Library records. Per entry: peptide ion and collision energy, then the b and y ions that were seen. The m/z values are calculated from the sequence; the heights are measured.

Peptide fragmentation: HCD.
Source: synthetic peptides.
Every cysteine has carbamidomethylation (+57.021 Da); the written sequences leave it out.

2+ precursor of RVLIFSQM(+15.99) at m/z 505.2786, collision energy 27
(166.0532, 100) (y1)
(256.1768, 4) (b2)
(294.1118, 16) (y2)
(315.2103, 2) (b5^2)
(358.7263, 2) (b6^2)
(369.2609, 17) (b3)
(381.1439, 20) (y3)
(482.3449, 68) (b4)
(528.2123, 15) (y4)
(629.4133, 70) (b5)
(641.2963, 3) (y5)
(716.4454, 35) (b6)
(844.5040, 69) (b7)

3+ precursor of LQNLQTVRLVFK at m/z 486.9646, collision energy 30
(147.1128, 15) (y1)
(197.1284, 2) (y3^2)
(242.1499, 30) (b2)
(294.1812, 23) (y2)
(356.1928, 9) (b3)
(393.2496, 3) (y3)
(431.7791, 7) (y7^2)
(469.2769, 2) (b4)
(477.2800, 2) (b8^2)
(495.8084, 15) (y8^2)
(506.3337, 1) (y4)
(552.3504, 16) (y9^2)
(609.3719, 100) (y10^2)
(656.8904, 3) (b11^2)
(662.4348, 4) (y5)
(673.4012, 30) (y11^2)
(761.5032, 5) (y6)
(862.5509, 17) (y7)
(990.6095, 14) (y8)

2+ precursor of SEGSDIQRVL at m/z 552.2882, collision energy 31
(132.1019, 2) (y1)
(217.0819, 39) (b2)
(231.1703, 2) (y2)
(274.1034, 8) (b3)
(361.1354, 1) (b4)
(387.2714, 12) (y3)
(437.2067, 2) (b8^2)
(476.1623, 4) (b5)
(515.3300, 26) (y4)
(628.4141, 24) (y5)
(743.4410, 23) (y6)
(830.4730, 14) (y7)
(873.4061, 5) (b8)
(887.4945, 100) (y8)
(1016.5371, 1) (y9)

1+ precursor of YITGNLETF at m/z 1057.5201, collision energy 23
(277.1547, 5) (b2)
(549.2667, 42) (b5)
(623.3035, 7) (y5)
(662.3508, 76) (b6)
(680.3250, 18) (y6)
(781.3727, 75) (y7)
(791.3934, 100) (b7)
(892.4411, 68) (b8)

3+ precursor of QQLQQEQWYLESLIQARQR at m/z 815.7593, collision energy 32
(175.1190, 13) (y1)
(257.1244, 28) (b2)
(265.6615, 2) (y4^2)
(303.1775, 7) (y2)
(329.6908, 2) (y5^2)
(370.2085, 19) (b3)
(386.2328, 2) (y6^2)
(442.7749, 2) (y7^2)
(486.2909, 16) (y8^2)
(498.2671, 3) (b4)
(530.3157, 3) (y4)
(550.8122, 11) (y9^2)
(607.3542, 20) (y10^2)
(658.3743, 3) (y5)
(688.8859, 42) (y11^2)
(771.4584, 3) (y6)
(781.9255, 45) (y12^2)
(845.9548, 62) (y13^2)
(910.4761, 77) (y14^2)
(971.5745, 9) (y8)
(974.5054, 100) (y15^2)
(1038.5347, 75) (y16^2)
(1095.0768, 93) (y17^2)
(1136.0795, 2) (b18^2)
(1159.1060, 2) (y18^2)
(1213.7012, 2) (y10)
(1376.7645, 3) (y11)

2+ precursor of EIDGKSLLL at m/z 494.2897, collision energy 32
(132.1019, 100) (y1)
(243.1339, 13) (b2)
(245.1860, 32) (y2)
(543.2773, 4) (b5)
(573.3970, 4) (y5)
(630.3093, 6) (b6)
(630.4185, 21) (y6)
(743.3934, 12) (b7)
(745.4454, 62) (y7)
(856.4775, 5) (b8)
(858.5295, 2) (y8)

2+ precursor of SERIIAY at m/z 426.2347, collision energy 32
(182.0812, 100) (y1)
(217.0819, 3) (b2)
(243.6372, 2) (b4^2)
(253.1183, 22) (y2)
(373.1830, 42) (b3)
(486.2671, 47) (b4)
(599.3511, 59) (b5)
(635.3875, 7) (y5)
(670.3882, 51) (b6)
(764.4301, 1) (y6)

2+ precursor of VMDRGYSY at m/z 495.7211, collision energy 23
(182.0812, 65) (y1)
(231.1162, 18) (b2)
(269.1132, 50) (y2)
(346.1431, 1) (b3)
(405.1842, 9) (b7^2)
(446.1869, 7) (y7^2)
(502.2442, 4) (b4)
(559.2657, 3) (b5)
(645.2991, 4) (y5)
(722.3290, 65) (b6)
(760.3260, 100) (y6)
(809.3610, 83) (b7)
(891.3665, 64) (y7)

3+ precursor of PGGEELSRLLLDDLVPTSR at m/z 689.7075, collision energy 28
(155.0815, 11) (b2)
(212.1030, 3) (b3)
(230.6293, 11) (y4^2)
(341.1456, 13) (b4)
(413.7063, 5) (b8^2)
(460.2514, 100) (y4)
(470.1881, 5) (b5)
(470.2484, 21) (b9^2)
(526.7904, 34) (b10^2)
(559.3198, 29) (y5)
(583.3324, 21) (b11^2)
(640.8459, 26) (b12^2)
(672.4039, 18) (y6)
(698.3594, 66) (b13^2)
(742.9252, 16) (y13^2)
(754.9014, 37) (b14^2)
(787.4308, 21) (y7)
(799.4672, 18) (y14^2)
(804.4356, 26) (b15^2)
(863.9885, 24) (y15^2)
(902.4578, 29) (y8)
(928.5098, 8) (y16^2)
(939.4894, 3) (b9)
(957.0206, 32) (y17^2)
(985.5313, 66) (y18^2)
(1015.5419, 16) (y9)
(1052.5735, 8) (b10)
(1165.6576, 3) (b11)

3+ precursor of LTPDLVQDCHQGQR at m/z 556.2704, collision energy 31
(175.1190, 13) (y1)
(215.1390, 33) (b2)
(303.1775, 1) (y2)
(313.1619, 3) (y5^2)
(360.1990, 23) (y3)
(393.1772, 24) (y6^2)
(450.6907, 2) (y7^2)
(488.2576, 21) (y4)
(514.7200, 24) (y8^2)
(564.2542, 47) (y9^2)
(620.7962, 52) (y10^2)
(625.3165, 16) (y5)
(678.3097, 62) (y11^2)
(726.8361, 100) (y12^2)
(777.3599, 2) (y13^2)
(785.3471, 19) (y6)
(900.3741, 29) (y7)
(1028.4326, 41) (y8)
(1127.5011, 10) (y9)

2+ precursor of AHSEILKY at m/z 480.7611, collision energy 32
(182.0812, 29) (y1)
(209.1033, 100) (b2)
(296.1353, 14) (b3)
(310.1761, 42) (y2)
(390.2242, 2) (b7^2)
(423.2602, 8) (y3)
(425.1779, 44) (b4)
(445.2425, 18) (y7^2)
(536.3442, 3) (y4)
(538.2620, 64) (b5)
(651.3461, 28) (b6)
(665.3868, 3) (y5)
(752.4189, 18) (y6)
(779.4410, 2) (b7)

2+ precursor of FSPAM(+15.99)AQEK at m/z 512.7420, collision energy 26
(235.1077, 11) (b2)
(395.6918, 100) (y7^2)
(439.2078, 7) (y8^2)
(475.2511, 2) (y4)
(622.2865, 3) (y5)
(693.3236, 4) (y6)
(790.3763, 27) (y7)
(877.4084, 2) (y8)